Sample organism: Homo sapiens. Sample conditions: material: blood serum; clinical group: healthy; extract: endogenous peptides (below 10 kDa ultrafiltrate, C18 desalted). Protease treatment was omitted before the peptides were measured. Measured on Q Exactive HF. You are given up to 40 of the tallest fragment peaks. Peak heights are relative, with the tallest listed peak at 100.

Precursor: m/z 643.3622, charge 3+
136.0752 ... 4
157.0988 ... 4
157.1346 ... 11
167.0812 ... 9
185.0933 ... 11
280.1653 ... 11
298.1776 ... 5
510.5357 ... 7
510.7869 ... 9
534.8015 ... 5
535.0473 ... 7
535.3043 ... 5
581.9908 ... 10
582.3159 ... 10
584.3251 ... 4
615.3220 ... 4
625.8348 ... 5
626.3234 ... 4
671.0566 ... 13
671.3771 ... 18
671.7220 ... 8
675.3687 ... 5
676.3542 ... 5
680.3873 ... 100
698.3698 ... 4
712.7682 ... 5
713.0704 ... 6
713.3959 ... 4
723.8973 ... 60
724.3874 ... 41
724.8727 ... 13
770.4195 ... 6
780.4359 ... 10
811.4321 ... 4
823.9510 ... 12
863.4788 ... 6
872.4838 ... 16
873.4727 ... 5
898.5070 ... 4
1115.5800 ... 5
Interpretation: ALPSLPVGSHAKVSSPQPR 99%
Modifications: none | Formula: C85H142N26O25 | Monoisotopic mass: 1927.0639 Da | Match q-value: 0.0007 | Protein: Gastric inhibitory polypeptide (GIP, P09681) | Residues: 30-48 | Species: Homo sapiens | Observed mass: 1927.065 Da
Peak assignments:
a2	157.1346
internal LPS-18	280.1653
internal LPS	298.1776
y17^3	581.9908
y17^3+i	582.3159
y5	584.3251
y12^2	625.8348
y13^2	675.3687
y14^2	723.8973
y14^2+i	724.3874
y7	770.4195
y15^2	780.4359
y16^2	823.9510
y17-18^2	863.4788
y17^2	872.4838
y8	898.5070